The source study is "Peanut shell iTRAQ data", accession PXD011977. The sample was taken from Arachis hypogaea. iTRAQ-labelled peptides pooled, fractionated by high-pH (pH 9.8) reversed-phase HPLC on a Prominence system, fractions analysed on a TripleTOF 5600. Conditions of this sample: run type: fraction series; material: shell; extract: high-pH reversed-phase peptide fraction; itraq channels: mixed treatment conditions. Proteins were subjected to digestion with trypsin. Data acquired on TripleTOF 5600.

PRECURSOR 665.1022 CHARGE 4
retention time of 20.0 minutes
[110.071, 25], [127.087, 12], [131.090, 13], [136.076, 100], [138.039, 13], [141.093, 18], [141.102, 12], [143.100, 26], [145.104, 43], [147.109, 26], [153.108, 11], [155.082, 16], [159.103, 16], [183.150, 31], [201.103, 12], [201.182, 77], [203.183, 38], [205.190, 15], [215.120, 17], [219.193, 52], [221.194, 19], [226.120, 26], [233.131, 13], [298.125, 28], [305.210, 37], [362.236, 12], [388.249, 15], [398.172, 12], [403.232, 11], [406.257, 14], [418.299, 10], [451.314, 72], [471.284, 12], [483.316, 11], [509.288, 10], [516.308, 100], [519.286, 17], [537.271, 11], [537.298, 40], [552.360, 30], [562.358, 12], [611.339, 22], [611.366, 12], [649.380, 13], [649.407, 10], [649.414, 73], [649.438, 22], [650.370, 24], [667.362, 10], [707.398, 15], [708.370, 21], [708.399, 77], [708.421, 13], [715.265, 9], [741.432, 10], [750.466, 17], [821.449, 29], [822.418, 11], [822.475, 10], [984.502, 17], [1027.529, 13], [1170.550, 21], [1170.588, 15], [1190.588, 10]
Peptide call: (itraq8)-PNPQGDNYGPISTVYTPTK(itraq8)
Certainty: 90%
Theoretical neutral mass: 2656.3958 Da; Error: -6.1 ppm; Matched intensity: 27%; Cleavages seen: 8 of 18; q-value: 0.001; Measured neutral mass: 2656.380 Da
Explained peaks:
136.076  Imm-Y
451.314  y1
516.308  b2
552.360  y2
649.414  y3
741.432  b4
750.466  y4
1027.529  b7
1190.588  b8